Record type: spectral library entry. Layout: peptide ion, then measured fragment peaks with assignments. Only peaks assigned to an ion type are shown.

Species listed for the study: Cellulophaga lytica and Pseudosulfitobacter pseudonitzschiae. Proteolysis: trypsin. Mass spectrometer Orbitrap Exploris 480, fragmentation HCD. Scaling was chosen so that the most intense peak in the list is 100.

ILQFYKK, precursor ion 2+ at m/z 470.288
101.07	15	imm(Q)
120.08	19	imm(F)
129.10	100	y1-18
130.09	21	y1-17
136.08	25	imm(Y)
147.11	56	y1
199.18	77	a2
227.18	19	b2
275.21	16	y2
348.69	18	y5-17^2+
355.24	7	b3
389.22	8	int(LQF)
413.75	34	y6^2+
438.27	20	y3
585.34	33	y4
696.37	52	y5-17
713.40	83	y5
Match probability: 99%

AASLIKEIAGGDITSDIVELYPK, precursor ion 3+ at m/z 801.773
115.09	11	a2
129.10	21	y1-18
136.08	13	imm(Y)
143.08	19	b2
147.11	14	y1
185.17	8	int(IV-28)
187.14	9	int(IT-28)
201.12	14	int(SL)
213.16	6	int(IV)
215.14	8	int(IT)
230.08	11	int(GGD)
230.12	9	b3
244.17	77	y2
286.10	8	int(TSD-18)
301.12	11	int(AGGD)
304.11	10	int(TSD)
314.21	7	int(SLI)
325.19	19	b4-18
342.20	8	int(IVE)
343.20	15	b4
407.23	45	y3
428.29	9	a5
456.29	9	b5
520.31	13	y4
554.81	9	b12-18^2+
649.35	22	y5
670.87	28	b14^2+
713.41	23	b7
748.43	42	y6
826.50	29	b8
861.51	23	y7
897.54	36	b9
958.53	9	y8-18
974.54	9	y18^2+
976.54	27	y8
1063.57	65	y9
1109.60	7	b12-17
1126.61	100	b12
1164.62	70	y10
1239.70	19	b13
Match probability: 99%

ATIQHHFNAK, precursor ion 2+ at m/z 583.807
101.07	10	imm(Q)
110.07	25	imm(H)
120.08	18	imm(F)
129.10	100	y1-18
130.09	39	y1-17
145.10	11	a2
147.11	89	y1
173.09	23	b2
200.14	21	y2-18
218.15	12	y2
242.15	13	int(IQ)
268.17	32	b3-18
332.19	53	y3
432.71	15	y7-17^2+
441.23	8	y7^2+
475.24	20	b8^2+
479.26	38	y4
497.77	30	y8^2+
510.75	18	b9^2+
523.30	14	a5
539.28	7	y9-18^2+
548.30	42	y9^2+
551.29	15	b5
574.80	63	parent-18^2+
575.29	36	parent-17^2+
616.32	62	y5
670.33	8	b6-18
688.35	20	b6
736.35	11	y6-17
753.38	61	y6
864.42	25	y7-17
881.44	37	y7
949.46	18	b8
994.53	17	y8
1020.49	15	b9
Match probability: 99%

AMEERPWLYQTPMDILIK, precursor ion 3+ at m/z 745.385
101.07	12	imm(Q)
104.05	4	imm(M)
129.10	6	y1-18
130.09	5	y1-17
136.08	64	imm(Y)
147.11	13	y1
175.09	42	a2
202.12	3	int(QT-28)
203.08	15	b2
212.10	3	int(QT-18)
230.11	5	int(QT)
256.15	3	int(PW-28)
260.20	10	y2
284.14	7	int(PW)
292.13	20	int(YQ)
332.13	3	b3
344.13	17	int(PMD)
373.28	11	y3
393.18	6	int(YQT)
397.22	4	int(PWL)
415.25	38	y7^2+
445.18	3	int(TPMD)
450.71	4	b7^2+
456.77	3	y8-18^2+
457.21	16	int(PMDI)
465.77	7	y8^2+
486.36	13	y4
507.25	16	b8^2+
520.80	5	y9-18^2+
570.30	20	int(PMDIL)
588.78	10	b9^2+
601.39	9	y5
617.27	15	b5
652.81	5	b10^2+
683.38	10	int(PMDILI)
703.33	7	b11^2+
732.43	11	y6
829.49	100	y7
872.41	7	a7
900.40	31	b7
912.52	4	y8-18
930.53	47	y8
943.01	3	y15-18^2+
985.49	24	a8
1007.53	9	y16-18^2+
1008.02	16	y16-17^2+
1013.49	80	b8
1016.54	24	y16^2+
1040.58	6	y9-18
1041.56	15	y9-17
1058.59	15	y9
1176.55	40	b9
1204.63	4	y10-17
1221.66	11	y10
1276.62	3	a10
1304.61	10	b10
1405.66	6	b11
Match probability: 99%

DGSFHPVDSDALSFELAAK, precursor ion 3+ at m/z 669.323
110.07	6	imm(H)
120.08	14	imm(F)
129.10	5	y1-18
130.09	3	y1-17
145.06	3	a2
147.11	7	y1
157.13	4	int(AL-28)
173.06	5	b2
185.06	1	int(DS-18)
185.13	2	int(AL)
200.14	2	y2-18
201.12	3	y2-17
203.07	3	int(DS)
207.11	10	int(SF-28)
218.15	11	y2
235.11	6	int(SF)
243.13	2	int(EL)
260.09	3	b3
274.10	2	int(SDA)
277.12	4	int(FE)
289.19	13	y3
300.08	2	int(DSD-18)
312.15	2	int(PVD)
314.17	2	int(ELA)
318.09	2	int(DSD)
339.70	3	y6^2+
346.14	1	int(SFE-18)
364.15	10	int(SFE)
372.17	2	int(SFH)
383.21	3	y7^2+
402.27	15	y4
419.18	2	b8-18^2+
428.19	2	b8^2+
439.75	1	y8^2+
461.24	2	int(FELA)
462.70	2	b9-18^2+
477.24	7	int(LSFE)
513.30	2	y5-18
514.21	5	int(PVDSD)
516.22	8	a5
520.21	7	b10-18^2+
529.22	11	b10^2+
531.32	20	y5
544.21	22	b5
555.73	3	b11-18^2+
564.73	6	b11^2+
585.25	3	int(PVDSDA)
641.27	2	b6
655.78	2	b13-18^2+
664.79	2	b13^2+
678.38	37	y6
722.32	3	b7-18
740.34	11	b7
747.41	3	y7-18
765.41	100	y7
837.36	2	b8-18
855.36	9	b8
860.49	2	y8-18
878.50	21	y8
924.39	3	b9-18
942.40	8	b9
949.53	6	y9
1039.42	4	b10-18
1057.42	42	b10
1064.57	1	y10
1100.46	5	a11
1110.45	5	b11-18
1128.46	67	b11
1213.54	2	a12
1241.55	5	b12
1310.56	3	b13-18
1328.58	2	b13
Match probability: 99%

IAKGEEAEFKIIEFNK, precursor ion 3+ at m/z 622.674
102.05	7	imm(E)
120.08	17	imm(F)
129.10	100	y1-18
130.09	7	y1-17
147.11	15	y1
157.13	16	a2
185.13	10	b2
187.07	3	int(GE)
200.14	12	int(AK)
244.13	4	y2-17
261.16	10	y2
276.17	6	int(FK)
408.23	12	y3
437.27	8	y7-18^2+
446.27	5	y7^2+
519.26	3	y4-18
519.80	9	y8^2+
537.27	13	y4
552.29	3	b10^2+
561.30	29	y14^3+
584.98	19	y15^3+
608.84	6	b11^2+
617.00	7	parent-17^3+
619.84	4	y10^2+
628.33	4	b6
650.35	24	y5
699.37	3	b7
745.42	3	y6-18
748.89	3	y12^2+
749.39	3	y12^2+ isotope
763.44	28	y6
768.39	4	y13-18^2+
768.88	5	y13-17^2+
777.40	54	y13^2+
828.41	10	b8
832.44	3	y14-18^2+
832.94	5	y14-17^2+
841.44	35	y14^2+
876.96	24	y15^2+
891.54	9	y7
975.48	9	b9
1038.60	7	y8
1103.57	4	b10
1167.65	3	y9
1238.68	3	y10
Match probability: 99%